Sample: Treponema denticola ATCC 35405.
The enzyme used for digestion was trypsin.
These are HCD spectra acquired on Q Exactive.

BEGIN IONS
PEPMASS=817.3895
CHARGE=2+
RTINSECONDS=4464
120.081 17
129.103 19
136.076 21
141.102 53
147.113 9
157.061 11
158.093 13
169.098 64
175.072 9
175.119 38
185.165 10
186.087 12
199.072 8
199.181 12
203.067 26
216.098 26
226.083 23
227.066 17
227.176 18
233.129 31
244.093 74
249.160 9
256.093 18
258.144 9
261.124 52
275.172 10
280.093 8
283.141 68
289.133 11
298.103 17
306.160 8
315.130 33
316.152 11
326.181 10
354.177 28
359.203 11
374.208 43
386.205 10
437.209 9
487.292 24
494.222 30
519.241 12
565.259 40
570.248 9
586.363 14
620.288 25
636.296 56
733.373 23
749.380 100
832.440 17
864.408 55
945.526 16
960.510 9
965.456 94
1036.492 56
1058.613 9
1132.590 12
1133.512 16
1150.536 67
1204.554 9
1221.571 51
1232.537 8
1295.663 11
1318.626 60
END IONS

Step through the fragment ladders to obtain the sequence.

The uncharged mass of the precursor at m/z 817.3895 (2+) is 1632.764 Da.

Stepping through the y ions from the C-terminus, beginning from water plus a proton (19.018):
y1 175.119: +156.101 = R
y2 306.160: +131.041 = M
y4 494.222: +188.062 = a gap consistent with G + M, or S + T
y5 565.259: +71.037 = A
y6 636.296: +71.037 = A
y7 749.380: +113.084 = L/I
y8 864.408: +115.028 = D
y9 965.456: +101.048 = T
y10 1036.492: +71.036 = A
y11 1150.536: +114.044 = N
y12 1221.571: +71.035 = A
y13 1318.626: +97.055 = P
Delta mass, final y ion to intact peptide (MH+): 315.15 = a stretch of undetermined residues

With a proton (1.007) as the starting point, the b ladder from the N-terminus reads:
b2 203.067: +202.060 = a gap consistent with A + M, or D + S
b3 316.152: +113.085 = L/I

Combined: (202.060 Da)LPANATDLAA(188.062 Da)MR. These steps give only the mass of each gap. Each L may be isoleucine.

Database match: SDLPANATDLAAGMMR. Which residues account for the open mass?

SD accounts for the 202.060 gap (calc. 202.059).
GM accounts for the 188.062 gap (calc. 188.062).
Peptide mass: 1632.760 Da (calculated).

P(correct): 99%
Ions assigned:
141.10,PA-CO internal
158.09,y1-NH3
169.10,PA internal
175.07,a2
175.12,y1
186.09,AN internal
203.07,b2
283.14,PAN internal
289.13,y2-NH3
306.16,y2
316.15,b3
354.18,PANA internal
494.22,y4
565.26,y5
570.25,PANATD internal
636.30,y6
749.38,y7
864.41,y8
965.46,y9
1036.49,y10
1133.51,y11-NH3
1150.54,y11
1204.55,y12-NH3
1221.57,y12
1318.63,y13